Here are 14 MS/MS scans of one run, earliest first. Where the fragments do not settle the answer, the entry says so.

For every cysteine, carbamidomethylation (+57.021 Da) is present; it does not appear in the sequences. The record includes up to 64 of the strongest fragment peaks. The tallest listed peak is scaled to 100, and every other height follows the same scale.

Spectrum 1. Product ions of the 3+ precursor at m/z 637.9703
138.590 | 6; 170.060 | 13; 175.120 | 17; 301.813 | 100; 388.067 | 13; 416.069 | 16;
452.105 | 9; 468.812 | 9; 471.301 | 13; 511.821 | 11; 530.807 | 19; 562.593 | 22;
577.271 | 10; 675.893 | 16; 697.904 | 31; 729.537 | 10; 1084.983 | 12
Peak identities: none made
Assignment: unknown

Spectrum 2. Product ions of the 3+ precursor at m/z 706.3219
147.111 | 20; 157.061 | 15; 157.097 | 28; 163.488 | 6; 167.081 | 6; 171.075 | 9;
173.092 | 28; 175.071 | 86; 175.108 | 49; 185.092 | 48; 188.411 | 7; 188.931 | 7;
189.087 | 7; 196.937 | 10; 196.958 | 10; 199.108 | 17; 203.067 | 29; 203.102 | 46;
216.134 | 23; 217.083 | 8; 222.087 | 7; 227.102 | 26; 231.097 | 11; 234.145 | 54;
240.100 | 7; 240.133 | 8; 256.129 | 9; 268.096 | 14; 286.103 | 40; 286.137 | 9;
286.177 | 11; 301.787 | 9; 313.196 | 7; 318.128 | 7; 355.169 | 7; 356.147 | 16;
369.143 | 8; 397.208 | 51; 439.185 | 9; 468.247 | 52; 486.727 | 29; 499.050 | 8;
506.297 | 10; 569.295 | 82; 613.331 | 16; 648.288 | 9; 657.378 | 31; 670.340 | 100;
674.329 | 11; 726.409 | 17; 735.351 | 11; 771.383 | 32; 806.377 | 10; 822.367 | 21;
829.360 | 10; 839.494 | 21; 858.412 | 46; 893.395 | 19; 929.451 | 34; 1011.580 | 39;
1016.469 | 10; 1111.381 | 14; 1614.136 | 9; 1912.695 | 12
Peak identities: none made
Assignment: unidentified

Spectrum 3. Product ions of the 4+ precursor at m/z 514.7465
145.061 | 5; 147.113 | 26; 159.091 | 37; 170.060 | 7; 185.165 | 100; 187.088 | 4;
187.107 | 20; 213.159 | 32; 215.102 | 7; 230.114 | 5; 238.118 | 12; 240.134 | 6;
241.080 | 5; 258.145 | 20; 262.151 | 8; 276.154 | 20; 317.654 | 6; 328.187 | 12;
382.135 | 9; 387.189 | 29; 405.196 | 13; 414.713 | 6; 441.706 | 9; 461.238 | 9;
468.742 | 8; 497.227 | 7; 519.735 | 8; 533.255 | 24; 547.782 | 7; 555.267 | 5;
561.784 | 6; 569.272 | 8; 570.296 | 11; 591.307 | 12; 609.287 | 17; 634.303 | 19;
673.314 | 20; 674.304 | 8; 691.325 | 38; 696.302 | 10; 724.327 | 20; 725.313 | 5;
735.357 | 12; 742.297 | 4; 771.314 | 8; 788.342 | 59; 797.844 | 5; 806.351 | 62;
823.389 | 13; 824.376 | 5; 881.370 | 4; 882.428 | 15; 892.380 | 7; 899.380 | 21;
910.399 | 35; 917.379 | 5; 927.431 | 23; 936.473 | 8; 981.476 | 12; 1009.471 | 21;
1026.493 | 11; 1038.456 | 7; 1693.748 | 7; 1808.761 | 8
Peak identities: none made
Assignment: no confident match

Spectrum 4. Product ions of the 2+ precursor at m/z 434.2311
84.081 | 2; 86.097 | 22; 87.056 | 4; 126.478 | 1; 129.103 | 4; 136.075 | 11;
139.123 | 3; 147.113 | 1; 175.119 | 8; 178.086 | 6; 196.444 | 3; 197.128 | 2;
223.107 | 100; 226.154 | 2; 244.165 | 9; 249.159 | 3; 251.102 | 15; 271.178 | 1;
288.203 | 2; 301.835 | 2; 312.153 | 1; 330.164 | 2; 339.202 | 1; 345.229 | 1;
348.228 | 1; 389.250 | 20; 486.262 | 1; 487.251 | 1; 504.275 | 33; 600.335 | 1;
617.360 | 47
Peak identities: 175.119 y1 +R | 288.203 y2 +I | 389.250 y3 +T | 504.275 y4 +D | 617.360 y5 +I | 251.102 b2 +SY | 271.178 y2-NH3 | 486.262 y4-H2O | 487.251 y4-NH3 | 600.335 y5-NH3 | 223.107 a2 | 312.153 IDT-H2O internal | 330.164 IDT internal | 86.097 L/I immonium | 136.075 Y immonium
Assignment: SYIDTIR
Certainty: 90%
Close rivals: n/a
Elemental formula: C38H62N10O13
Intensity explained: 85%
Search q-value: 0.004
Organism: Sordaria macrospora
Residues whose order the peaks leave open: S1-Y2

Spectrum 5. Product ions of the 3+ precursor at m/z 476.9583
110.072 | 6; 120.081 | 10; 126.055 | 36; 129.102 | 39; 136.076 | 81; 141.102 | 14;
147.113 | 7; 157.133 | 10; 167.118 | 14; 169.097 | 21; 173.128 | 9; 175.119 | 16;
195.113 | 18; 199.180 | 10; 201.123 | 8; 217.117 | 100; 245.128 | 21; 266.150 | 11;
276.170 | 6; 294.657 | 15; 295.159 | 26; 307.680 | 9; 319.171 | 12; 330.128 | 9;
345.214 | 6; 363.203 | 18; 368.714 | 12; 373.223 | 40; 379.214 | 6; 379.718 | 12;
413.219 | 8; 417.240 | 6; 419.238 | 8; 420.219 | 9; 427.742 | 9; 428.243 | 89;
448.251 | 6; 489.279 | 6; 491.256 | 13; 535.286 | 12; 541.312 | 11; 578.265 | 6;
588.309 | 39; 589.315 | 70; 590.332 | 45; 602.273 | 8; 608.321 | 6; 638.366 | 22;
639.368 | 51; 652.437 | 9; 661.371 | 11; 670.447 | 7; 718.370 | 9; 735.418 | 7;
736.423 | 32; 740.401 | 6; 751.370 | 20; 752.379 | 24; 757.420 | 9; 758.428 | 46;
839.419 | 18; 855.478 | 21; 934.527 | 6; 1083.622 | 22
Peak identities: none made
Assignment: unassigned

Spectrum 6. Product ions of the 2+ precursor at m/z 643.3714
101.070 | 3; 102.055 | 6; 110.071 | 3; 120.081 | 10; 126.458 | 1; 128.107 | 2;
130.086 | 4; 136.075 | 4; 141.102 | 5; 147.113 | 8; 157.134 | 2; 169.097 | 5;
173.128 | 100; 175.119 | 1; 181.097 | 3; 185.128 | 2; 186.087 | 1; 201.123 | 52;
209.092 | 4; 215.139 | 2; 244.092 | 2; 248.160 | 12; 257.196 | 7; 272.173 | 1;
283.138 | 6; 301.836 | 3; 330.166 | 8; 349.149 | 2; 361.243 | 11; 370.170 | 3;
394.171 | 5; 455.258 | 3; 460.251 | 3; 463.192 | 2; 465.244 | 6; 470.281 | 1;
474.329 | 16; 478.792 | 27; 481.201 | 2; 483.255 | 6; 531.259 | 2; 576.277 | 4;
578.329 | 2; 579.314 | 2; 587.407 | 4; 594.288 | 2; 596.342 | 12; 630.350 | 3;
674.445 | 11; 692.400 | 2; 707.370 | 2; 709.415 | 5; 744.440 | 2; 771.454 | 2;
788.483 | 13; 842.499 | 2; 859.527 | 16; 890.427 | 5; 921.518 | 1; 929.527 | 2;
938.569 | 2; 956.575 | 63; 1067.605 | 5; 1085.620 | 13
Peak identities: none made
Assignment: none found

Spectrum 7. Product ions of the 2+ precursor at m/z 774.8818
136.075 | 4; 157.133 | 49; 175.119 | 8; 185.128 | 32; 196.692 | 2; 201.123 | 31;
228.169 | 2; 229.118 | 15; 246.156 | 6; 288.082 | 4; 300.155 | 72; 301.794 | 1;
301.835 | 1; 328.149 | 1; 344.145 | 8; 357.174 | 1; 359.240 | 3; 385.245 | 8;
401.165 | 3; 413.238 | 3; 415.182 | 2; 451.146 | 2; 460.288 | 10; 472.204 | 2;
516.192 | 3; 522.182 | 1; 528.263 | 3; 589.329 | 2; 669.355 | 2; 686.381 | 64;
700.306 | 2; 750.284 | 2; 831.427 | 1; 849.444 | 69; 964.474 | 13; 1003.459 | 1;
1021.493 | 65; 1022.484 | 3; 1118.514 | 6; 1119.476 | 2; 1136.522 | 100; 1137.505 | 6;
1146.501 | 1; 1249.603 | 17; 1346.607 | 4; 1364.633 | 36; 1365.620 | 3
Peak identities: none made
Assignment: not identified

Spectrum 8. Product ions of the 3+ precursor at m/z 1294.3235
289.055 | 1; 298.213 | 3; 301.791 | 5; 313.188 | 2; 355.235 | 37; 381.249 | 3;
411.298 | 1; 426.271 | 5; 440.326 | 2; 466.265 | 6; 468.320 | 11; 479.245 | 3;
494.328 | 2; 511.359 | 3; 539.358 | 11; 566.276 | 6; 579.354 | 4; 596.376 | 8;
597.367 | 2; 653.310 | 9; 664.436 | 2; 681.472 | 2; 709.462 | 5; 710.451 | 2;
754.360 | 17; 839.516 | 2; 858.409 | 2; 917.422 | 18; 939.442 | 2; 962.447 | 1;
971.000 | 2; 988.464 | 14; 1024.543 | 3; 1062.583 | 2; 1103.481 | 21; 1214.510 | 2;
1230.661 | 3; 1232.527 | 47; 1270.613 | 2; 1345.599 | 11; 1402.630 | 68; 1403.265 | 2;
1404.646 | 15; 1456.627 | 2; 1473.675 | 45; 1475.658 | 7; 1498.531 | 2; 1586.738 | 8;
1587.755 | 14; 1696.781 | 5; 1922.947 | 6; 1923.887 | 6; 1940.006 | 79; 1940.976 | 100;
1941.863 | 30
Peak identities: none made
Assignment: unidentified

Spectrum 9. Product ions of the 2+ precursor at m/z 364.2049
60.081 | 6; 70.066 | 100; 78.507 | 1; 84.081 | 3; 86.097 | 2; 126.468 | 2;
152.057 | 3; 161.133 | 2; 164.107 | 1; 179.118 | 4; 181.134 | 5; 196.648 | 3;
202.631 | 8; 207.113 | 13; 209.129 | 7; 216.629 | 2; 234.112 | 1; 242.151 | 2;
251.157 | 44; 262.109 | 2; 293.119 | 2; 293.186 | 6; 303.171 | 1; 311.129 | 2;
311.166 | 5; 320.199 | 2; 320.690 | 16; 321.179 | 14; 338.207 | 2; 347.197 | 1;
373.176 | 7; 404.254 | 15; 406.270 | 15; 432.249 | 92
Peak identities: none made
Assignment: no peptide assigned

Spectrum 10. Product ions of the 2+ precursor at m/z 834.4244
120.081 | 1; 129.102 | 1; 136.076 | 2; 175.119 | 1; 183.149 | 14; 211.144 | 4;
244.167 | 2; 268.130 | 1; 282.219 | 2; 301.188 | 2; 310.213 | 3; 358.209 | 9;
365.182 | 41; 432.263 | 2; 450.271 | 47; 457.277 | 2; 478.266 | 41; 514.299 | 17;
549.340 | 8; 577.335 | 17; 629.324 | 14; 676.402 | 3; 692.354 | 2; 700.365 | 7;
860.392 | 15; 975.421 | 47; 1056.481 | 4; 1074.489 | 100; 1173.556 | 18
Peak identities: none made
Assignment: unassigned

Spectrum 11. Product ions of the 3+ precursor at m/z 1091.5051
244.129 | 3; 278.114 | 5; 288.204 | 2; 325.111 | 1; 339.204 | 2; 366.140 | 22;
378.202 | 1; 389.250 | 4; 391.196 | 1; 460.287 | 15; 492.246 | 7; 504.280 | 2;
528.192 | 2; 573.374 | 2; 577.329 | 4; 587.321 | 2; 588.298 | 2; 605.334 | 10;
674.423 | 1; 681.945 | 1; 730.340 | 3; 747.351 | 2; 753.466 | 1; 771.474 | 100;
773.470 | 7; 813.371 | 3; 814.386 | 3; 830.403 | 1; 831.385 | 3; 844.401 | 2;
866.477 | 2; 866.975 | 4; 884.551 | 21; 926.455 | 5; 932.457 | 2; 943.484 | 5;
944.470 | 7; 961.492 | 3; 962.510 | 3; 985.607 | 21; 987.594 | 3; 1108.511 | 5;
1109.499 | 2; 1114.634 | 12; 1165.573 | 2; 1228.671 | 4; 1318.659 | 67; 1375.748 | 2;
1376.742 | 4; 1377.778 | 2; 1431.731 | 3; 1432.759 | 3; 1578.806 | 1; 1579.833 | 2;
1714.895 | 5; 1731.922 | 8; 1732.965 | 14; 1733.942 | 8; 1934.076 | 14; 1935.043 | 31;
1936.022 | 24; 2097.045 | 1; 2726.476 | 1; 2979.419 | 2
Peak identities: none made
Assignment: unknown

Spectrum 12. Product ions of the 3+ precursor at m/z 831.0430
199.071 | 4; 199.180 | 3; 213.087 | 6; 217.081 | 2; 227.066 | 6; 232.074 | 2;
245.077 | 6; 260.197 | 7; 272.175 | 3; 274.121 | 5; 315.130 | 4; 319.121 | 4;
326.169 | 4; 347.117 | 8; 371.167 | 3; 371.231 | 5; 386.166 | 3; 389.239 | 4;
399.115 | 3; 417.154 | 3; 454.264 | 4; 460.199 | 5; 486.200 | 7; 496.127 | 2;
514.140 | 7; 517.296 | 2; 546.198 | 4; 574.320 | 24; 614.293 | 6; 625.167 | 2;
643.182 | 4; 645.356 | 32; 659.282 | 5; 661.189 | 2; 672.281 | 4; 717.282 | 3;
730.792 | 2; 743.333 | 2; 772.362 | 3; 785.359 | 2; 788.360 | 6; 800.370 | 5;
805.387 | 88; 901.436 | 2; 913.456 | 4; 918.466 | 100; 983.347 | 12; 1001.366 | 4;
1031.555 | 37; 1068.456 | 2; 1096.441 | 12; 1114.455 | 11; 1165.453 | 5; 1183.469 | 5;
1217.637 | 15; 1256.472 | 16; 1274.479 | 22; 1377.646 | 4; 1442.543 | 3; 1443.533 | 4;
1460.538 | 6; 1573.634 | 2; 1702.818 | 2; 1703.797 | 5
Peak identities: none made
Assignment: no confident match

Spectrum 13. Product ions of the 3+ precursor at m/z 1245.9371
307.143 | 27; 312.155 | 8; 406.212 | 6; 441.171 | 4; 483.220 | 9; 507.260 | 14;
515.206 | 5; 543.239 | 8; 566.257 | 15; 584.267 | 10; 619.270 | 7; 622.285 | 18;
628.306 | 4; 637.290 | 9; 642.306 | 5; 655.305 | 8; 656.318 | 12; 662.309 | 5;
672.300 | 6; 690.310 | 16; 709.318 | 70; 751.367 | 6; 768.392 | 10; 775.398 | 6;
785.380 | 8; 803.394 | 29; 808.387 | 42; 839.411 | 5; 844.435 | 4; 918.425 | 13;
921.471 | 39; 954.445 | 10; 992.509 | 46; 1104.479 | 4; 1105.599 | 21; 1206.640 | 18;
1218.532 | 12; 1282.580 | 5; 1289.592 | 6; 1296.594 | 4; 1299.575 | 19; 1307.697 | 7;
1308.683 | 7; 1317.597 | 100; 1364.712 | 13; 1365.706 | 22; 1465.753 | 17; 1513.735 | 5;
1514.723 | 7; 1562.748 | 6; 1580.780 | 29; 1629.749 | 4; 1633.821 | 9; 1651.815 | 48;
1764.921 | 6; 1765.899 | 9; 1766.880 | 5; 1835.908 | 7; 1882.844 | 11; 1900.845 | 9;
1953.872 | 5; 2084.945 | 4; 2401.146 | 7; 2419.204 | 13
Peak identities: none made
Assignment: none found
Several fragments fit a peptide of similar m/z: FPSESAAINGENVPVDGNTAIADTGTTLALVSDTVCK (3+), giving 307.143 y2 | 406.212 y3 | 507.260 y4 | 619.270 b6 | 622.285 y5 | 690.310 b7 | 709.318 y6 | 803.394 b8 | 808.387 y7 | 921.471 y8 | 992.509 y9 | 1105.599 y10 | 1206.640 y11 | 1364.712 y13 | 1465.753 y14 | 1580.780 y15 | 1651.815 y16 | 2419.204 y24

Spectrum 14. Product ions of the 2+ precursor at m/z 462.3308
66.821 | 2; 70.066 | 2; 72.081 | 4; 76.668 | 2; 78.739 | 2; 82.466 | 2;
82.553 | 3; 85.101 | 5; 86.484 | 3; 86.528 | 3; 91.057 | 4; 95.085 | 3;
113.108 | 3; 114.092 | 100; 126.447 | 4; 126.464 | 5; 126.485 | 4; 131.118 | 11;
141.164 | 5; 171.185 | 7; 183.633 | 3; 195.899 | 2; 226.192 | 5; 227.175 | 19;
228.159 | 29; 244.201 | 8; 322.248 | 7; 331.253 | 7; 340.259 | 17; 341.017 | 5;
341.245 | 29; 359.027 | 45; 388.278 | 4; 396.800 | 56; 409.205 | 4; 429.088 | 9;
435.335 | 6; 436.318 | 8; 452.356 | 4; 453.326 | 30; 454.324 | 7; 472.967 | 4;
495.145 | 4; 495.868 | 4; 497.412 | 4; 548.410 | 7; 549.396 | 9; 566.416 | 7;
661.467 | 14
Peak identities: none made
Assignment: unidentified

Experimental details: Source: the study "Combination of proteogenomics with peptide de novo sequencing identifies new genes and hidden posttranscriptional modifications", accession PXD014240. Sample from Sordaria macrospora. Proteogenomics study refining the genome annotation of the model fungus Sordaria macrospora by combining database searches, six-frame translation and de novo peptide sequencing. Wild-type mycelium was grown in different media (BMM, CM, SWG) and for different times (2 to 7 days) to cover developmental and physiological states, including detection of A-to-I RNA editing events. The sample: strain: R19027 (wild type); genotype: wild type; genome: PRJNA391581; material: mycelium; time: 7 days; medium: BMM liquid medium; method: trypsin digestion, pH 8. The sample was digested using trypsin.